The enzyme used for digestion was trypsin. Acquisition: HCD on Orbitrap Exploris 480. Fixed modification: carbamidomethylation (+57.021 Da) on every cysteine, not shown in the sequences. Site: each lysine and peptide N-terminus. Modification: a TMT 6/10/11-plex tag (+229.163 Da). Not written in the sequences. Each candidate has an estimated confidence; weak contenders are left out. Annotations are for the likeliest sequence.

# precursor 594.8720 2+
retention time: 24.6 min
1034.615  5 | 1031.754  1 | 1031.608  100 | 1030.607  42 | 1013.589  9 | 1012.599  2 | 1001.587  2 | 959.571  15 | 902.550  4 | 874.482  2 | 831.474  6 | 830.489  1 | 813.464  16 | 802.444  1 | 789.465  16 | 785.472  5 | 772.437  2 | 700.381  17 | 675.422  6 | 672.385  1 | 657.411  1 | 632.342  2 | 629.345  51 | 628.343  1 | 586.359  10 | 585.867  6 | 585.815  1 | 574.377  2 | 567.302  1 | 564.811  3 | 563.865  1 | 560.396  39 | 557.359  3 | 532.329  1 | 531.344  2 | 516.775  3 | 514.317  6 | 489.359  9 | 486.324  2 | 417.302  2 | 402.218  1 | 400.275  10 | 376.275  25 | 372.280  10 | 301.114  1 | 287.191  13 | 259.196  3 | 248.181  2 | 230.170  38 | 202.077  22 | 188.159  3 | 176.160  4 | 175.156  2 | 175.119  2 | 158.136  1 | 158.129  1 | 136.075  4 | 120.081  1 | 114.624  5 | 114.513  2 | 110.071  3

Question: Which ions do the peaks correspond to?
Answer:
y1 +K	376.275
y2 +L	489.359
y3 +A	560.396
y4 +D	675.422
y5 +N	789.465
y6 +I	902.550
b1 +G	287.191
b2 +I	400.275
b3 +N	514.317
b4 +D	629.345
b5 +A	700.381
b6 +L	813.464
y4-H2O	657.411
y5-NH3	772.437
a1	259.196
a2	372.280
a3	486.324
a5	672.385
a6	785.472
parent-H2O++	585.867
parent-NH3++	586.359
internal-NDA	301.114
whole tag	230.170

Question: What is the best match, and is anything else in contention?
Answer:
1. GINDALK | 99%